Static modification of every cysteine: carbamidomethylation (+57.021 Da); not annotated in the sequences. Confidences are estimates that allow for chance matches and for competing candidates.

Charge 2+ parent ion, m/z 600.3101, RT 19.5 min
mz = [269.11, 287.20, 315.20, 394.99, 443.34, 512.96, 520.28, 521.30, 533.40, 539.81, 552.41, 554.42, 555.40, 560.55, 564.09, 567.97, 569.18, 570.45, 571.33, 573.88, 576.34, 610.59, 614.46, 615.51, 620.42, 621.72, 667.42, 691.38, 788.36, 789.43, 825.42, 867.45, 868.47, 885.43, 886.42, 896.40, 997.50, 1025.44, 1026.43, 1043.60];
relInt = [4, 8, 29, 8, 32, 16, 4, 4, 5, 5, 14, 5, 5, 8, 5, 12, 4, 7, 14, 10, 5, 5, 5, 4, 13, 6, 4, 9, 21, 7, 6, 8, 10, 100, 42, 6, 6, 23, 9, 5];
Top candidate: ASRPPASTGAER
Certainty: 99%
Not ruled out: nothing close
PTMs: none
Molecular formula: C48H82N18O18
Error: +0.2 ppm
Bond coverage: 8 of 11
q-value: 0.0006
Species: Trypanosoma cruzi
Measured neutral mass: 1198.606 Da
Order not shown by the fragments: A1-R3, T8-G9
Fragment ions:
b3 315.20
y9^2 443.34
y5 533.40
a6 552.41
y6 620.42
b7 667.42
y7 691.38
y8 788.36
y8+i 789.43
b9 825.42
y9-18 867.45
a10 or y9-17 868.47
y9 885.43
y9+i 886.42
b10 896.40
a11 997.50
b11 1025.44
b11+i 1026.43

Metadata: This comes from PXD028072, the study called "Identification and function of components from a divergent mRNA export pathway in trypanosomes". Origin (species): Trypanosoma cruzi Dm28c. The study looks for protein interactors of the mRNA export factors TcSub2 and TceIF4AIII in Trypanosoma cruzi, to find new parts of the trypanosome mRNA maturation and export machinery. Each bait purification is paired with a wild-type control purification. Affinity-purified proteins were run into 4–12% NuPAGE gel, silver-stained, excised and digested in-gel with trypsin; peptides were analysed by nano LC-MS/MS on C18 with an Orbitrap (data-dependent CID). Sample details: strain: Dm28c; treatment: pull-down bait TcSub2. Digestion was done with trypsin. Run on LTQ Orbitrap XL ETD. Fragment m/z values are accurate only to about 0.5.